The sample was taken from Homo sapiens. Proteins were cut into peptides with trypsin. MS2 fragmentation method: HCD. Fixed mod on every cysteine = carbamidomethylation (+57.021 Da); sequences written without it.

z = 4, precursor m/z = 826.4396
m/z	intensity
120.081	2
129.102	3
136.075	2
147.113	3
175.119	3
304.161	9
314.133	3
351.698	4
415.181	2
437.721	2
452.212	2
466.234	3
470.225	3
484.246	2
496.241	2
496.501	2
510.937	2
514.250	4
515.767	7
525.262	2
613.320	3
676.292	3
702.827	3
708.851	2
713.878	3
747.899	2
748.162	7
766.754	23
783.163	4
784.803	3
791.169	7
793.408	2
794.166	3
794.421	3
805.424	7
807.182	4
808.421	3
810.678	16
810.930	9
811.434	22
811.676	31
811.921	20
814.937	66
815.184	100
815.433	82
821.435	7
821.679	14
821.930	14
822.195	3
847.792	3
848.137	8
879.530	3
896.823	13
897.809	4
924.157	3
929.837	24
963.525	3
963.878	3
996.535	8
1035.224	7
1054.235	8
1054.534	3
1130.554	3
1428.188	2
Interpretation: [Acetyl]-TGDTVVFKDGQYWIRGRTSVDIIKTGGYK [good, 90%]
Modified residues: acetylation on the N-terminus
Elemental formula: C149H232N40O45
Calculated mass: 3301.7095 Da
Explained intensity: 16%
Identified fragments:
- 120.081: immonium F
- 129.102: y1-H2O
- 136.075: immonium Y
- 147.113: y1
- 525.262: y5
- 766.754: y20 3+
- 821.930: precursor-H2O 4+
- 847.792: y22 3+
- 879.530: y8
- 896.823: y23 3+
- 929.837: y24 3+
- 996.535: y26 3+